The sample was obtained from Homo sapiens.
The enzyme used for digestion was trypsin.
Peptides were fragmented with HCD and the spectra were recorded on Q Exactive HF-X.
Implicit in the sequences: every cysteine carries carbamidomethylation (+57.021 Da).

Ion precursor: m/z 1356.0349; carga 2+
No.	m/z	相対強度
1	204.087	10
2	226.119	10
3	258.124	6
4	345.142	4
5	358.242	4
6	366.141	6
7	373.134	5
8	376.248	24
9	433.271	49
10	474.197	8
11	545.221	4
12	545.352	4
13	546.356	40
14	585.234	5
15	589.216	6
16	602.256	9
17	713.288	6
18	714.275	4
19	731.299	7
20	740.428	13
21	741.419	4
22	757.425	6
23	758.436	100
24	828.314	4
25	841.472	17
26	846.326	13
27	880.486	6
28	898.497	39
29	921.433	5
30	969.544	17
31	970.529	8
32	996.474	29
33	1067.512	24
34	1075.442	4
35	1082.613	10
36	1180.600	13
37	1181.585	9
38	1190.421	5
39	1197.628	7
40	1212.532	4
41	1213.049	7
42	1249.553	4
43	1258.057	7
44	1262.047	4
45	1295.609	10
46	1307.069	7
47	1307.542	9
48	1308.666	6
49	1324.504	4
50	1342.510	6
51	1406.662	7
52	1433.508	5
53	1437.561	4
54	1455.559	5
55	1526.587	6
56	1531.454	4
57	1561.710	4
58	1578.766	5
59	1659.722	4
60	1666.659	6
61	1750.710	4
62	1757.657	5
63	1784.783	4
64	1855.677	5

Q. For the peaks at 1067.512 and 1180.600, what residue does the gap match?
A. Measured gap 113.088 versus residue mass 113.084: a match to leucine or isoleucine (L/I).

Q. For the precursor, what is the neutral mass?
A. 2710.055 Da, calculated as (m/z − 1.00728) × 2.

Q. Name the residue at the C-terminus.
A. Lysine, symbol K.

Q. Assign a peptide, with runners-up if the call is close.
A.
1) WATDQEDCS(+79.97)DQDLAGT(+79.97)PDLGPQK(+4.03) 99%

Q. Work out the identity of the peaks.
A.
226.119	internal-PQ
258.124	b2
345.142	internal-TDQ
358.242	y3-H2O
373.134	internal-DQE
376.248	y3
433.271	y4
474.197	b4
546.356	y5
585.234	b5-NH3
602.256	b5
713.288	b6-H2O
714.275	b6-NH3
731.299	b6
740.428	y7-H2O
741.419	y7-NH3
758.436	y7
828.314	b7-H2O
841.472	y8-H3PO4
846.326	b7
898.497	y9-H3PO4
921.433	y8-H2O
969.544	y10-H3PO4
996.474	y9
1067.512	y10
1082.613	y11-H3PO4
1180.600	y11
1190.421	b10-H3PO4
1197.628	y12-H3PO4
1295.609	y12
1406.662	y13-NH3
1433.508	b12-H3PO4
1531.454	b12
1855.677	b16-H3PO4

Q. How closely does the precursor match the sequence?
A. The m/z should be 1356.0295 in theory, so the error is +4.0 ppm.

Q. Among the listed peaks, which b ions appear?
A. b2, b4, b5, b6, b7 and b12.